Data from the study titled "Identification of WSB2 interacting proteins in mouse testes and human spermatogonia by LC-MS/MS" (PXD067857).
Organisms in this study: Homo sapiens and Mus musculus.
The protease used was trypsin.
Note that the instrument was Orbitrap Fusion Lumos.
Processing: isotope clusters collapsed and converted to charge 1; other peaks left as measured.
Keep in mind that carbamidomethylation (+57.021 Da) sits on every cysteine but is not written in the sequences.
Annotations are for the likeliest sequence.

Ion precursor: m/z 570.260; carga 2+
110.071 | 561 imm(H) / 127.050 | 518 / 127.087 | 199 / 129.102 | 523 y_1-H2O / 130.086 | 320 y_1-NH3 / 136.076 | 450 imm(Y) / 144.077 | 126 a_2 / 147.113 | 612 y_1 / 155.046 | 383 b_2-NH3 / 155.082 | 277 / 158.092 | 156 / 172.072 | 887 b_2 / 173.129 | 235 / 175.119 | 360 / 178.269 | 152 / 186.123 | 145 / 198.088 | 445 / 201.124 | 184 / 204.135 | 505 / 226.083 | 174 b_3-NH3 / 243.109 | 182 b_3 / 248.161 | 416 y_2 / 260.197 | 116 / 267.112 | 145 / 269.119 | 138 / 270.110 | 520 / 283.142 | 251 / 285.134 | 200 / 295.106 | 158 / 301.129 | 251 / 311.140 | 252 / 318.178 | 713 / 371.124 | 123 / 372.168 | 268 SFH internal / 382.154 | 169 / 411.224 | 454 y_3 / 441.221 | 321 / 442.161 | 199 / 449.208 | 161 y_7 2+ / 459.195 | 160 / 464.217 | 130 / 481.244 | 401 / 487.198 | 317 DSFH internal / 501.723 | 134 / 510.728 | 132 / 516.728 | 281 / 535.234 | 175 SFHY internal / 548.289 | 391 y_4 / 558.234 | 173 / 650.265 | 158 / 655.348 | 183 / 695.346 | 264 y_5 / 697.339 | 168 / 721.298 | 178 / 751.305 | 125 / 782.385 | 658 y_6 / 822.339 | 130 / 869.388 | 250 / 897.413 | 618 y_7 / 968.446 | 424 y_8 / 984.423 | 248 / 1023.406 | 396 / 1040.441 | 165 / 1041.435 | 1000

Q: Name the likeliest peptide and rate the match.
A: GNADSFHYTK
Certainty: very high

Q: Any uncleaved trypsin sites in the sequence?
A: Zero.

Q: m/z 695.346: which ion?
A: The annotation at m/z 695.346 is y_5, which stands for the last 5 residues (FHYTK), charge 1+.

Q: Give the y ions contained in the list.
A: y1, y2, y3, y4, y5, y6, y7 and y8.